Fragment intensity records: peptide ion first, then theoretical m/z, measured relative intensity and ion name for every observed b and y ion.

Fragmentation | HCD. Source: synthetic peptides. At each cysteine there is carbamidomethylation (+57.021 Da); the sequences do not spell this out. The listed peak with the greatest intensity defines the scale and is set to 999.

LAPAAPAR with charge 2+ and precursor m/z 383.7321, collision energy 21
185.128	43	b2
291.672	999	y6^2
327.190	22	y7^2
343.209	17	y3
414.246	40	y4
485.283	37	y5
582.336	112	y6

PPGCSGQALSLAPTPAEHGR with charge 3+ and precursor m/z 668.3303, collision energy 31
175.119	228	y1
333.670	235	y6^2
369.199	83	y3
432.720	216	y8^2
468.238	72	y9^2
569.279	76	y5
666.332	619	y6
684.277	174	b7
755.314	269	b8
767.379	212	y7
796.413	90	y16^2
864.432	999	y8
868.398	185	b9
886.425	96	b18^2
935.469	186	y9
955.430	221	b10
1068.514	82	b11
1139.551	136	b12

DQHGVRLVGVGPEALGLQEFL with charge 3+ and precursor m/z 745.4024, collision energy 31
132.102	127	y1
244.093	18	b2
279.170	296	y2
381.152	42	b3
403.717	17	b7^2
408.213	30	y3
438.173	16	b4
453.251	27	b8^2
481.762	34	b9^2
531.296	53	b10^2
536.271	14	y4
537.242	13	b5
559.807	64	b11^2
672.855	277	b13^2
693.343	15	b6
708.373	617	b14^2
764.915	341	b15^2
793.426	999	b16^2
806.427	39	b7
849.968	284	b17^2
905.495	137	b8
913.997	233	b18^2
962.517	42	b9
978.518	403	b19^2
1052.053	44	b20^2
1061.585	135	b10
1118.607	55	b11

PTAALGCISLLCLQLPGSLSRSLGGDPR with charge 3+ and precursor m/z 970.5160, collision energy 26
175.119	26	y1
199.108	14	b2
270.145	20	b3
272.172	999	y2
341.182	52	b4
387.199	6	y3
454.266	124	b5
511.287	11	b6
649.844	35	y13^2
671.318	8	b7
706.386	18	y14^2
770.416	17	y15^2
784.402	16	b8
826.958	13	y16^2
871.434	19	b9
906.973	34	y17^2
963.515	38	y18^2
984.518	26	b10
1020.057	21	y19^2
1063.573	32	y20^2
1097.602	16	b11
1144.607	28	y11
1205.153	11	b23^2
1228.641	69	y23^2
1257.633	15	b12
1319.688	175	b26^2
1320.702	175	y25^2
1498.776	13	b14
1611.860	20	b15

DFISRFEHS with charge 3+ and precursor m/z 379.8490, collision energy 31
106.050	110	y1
243.109	296	y2
263.103	148	b2
338.164	306	y5^2
381.680	999	y6^2
438.222	891	y7^2
511.756	44	y8^2
519.220	36	y4
675.321	94	y5
762.353	430	y6
875.437	34	y7

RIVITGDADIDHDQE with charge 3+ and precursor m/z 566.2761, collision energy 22
148.060	402	y1
292.200	140	b5^2
369.261	259	b3
378.224	210	b7^2
378.662	88	y6^2
413.743	193	b8^2
436.175	25	y7^2
471.256	121	b9^2
471.694	82	y8^2
482.345	741	b4
527.798	55	b10^2
528.205	72	y4
529.207	17	y9^2
583.393	376	b5
640.414	202	b6
643.232	470	y5
653.841	43	b12^2
711.355	216	b13^2
755.441	825	b7
756.316	300	y6
775.384	999	b14^2
826.478	202	b8
871.343	523	y7
941.505	516	b9
1057.407	43	y9
1114.428	69	y10

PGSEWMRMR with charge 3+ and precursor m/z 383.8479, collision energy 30
155.081	27	b2
175.119	84	y1
242.114	4	b3
297.154	4	y4^2
306.159	29	y2
371.156	4	b4
390.194	110	y5^2
454.715	33	y6^2
462.261	4	y3
498.231	150	y7^2
526.742	999	y8^2
593.301	15	y4
779.380	9	y5

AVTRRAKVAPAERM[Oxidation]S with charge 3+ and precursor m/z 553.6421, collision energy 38
171.113	250	b2
292.685	278	b5^2
353.663	336	y6^2
392.251	307	b7^2
441.785	189	b8^2
477.304	414	b9^2
561.349	290	b11^2
625.870	999	b12^2
706.319	383	y6
777.356	283	y7

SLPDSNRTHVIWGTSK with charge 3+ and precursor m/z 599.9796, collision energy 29
147.113	69	y1
201.123	111	b2
234.145	27	y2
335.193	11	y3
392.214	46	y4
504.746	10	b9^2
554.281	8	b10^2
578.293	106	y5
610.823	11	b11^2
691.377	82	y6
693.368	158	y12^2
750.881	140	y13^2
799.408	999	y14^2
826.413	17	b15^2

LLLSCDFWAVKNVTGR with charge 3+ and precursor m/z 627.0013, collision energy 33
175.119	247	y1
227.175	890	b2
232.140	50	y2
333.188	95	y3
340.259	44	b3
432.257	47	y4
515.793	63	y9^2
546.299	275	y5
589.327	186	y10^2
646.841	124	y11^2
674.394	371	y6
726.856	325	y12^2
770.372	988	y13^2
773.463	308	y7
826.914	999	y14^2
844.500	500	y8
883.456	264	y15^2
1030.579	326	y9
1292.675	85	y11

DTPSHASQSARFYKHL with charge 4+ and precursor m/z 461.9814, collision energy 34
132.102	686	y1
217.082	709	b2
269.161	999	y2
482.253	679	y12^3
511.264	746	y13^3
543.615	960	y14^3
575.312	177	y9^2
618.828	323	y10^2
654.346	452	y11^2
722.876	186	y12^2
766.392	184	y13^2
1021.558	56	y8

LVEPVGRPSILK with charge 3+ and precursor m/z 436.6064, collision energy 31
147.113	680	y1
213.160	330	b2
260.197	277	y2
385.748	96	y7^2
435.282	87	y8^2
460.313	59	y4
483.808	999	y9^2
548.330	157	y10^2
557.366	96	y5
597.864	68	y11^2
770.488	281	y7
869.557	150	y8
966.609	265	y9